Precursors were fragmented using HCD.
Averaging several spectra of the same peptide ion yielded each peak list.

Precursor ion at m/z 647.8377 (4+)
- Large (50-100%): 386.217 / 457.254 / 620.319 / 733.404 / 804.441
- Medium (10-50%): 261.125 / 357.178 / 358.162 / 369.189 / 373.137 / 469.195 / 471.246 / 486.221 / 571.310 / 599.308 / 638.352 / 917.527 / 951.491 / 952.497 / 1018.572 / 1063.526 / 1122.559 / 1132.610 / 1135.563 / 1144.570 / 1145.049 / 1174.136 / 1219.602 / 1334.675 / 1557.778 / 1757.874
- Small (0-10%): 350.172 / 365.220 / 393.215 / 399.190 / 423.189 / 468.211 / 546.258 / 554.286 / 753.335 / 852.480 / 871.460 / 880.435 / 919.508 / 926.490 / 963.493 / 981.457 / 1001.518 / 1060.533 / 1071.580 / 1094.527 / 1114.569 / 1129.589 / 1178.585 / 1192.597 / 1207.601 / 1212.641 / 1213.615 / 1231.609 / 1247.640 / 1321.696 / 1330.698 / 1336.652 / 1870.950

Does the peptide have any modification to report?
Yes. To report: oxidation on M1.

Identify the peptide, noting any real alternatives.
M(ox)WIRPLQAELSDNTLALYAPNR
Chance of being right: 90%
Other possibilities: MW(ox)IRPLQAELSDNTLALYAPNR - 10%

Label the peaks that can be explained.
m/z 369.189: y3-NH3
m/z 386.217: y3
m/z 457.254: y4
m/z 620.319: y5
m/z 733.404: y6
m/z 804.441: y7
m/z 917.527: y8
m/z 1018.572: y9
m/z 1071.580: y19²⁺
m/z 1132.610: y10
m/z 1212.641: y21-NH3²⁺
m/z 1247.640: y11
m/z 1334.675: y12
m/z 1757.874: y16-H2O

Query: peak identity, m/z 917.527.
It is y8 at m/z 917.527: the last 8 residues (LALYAPNR), charge 1+.

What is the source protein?
Chromosomal replication initiator protein DnaA (dnaA, P03004), residues 24 to 45.

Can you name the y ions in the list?
y3, y4, y5, y6, y7, y8, y9, y10, y11, y12 and y19.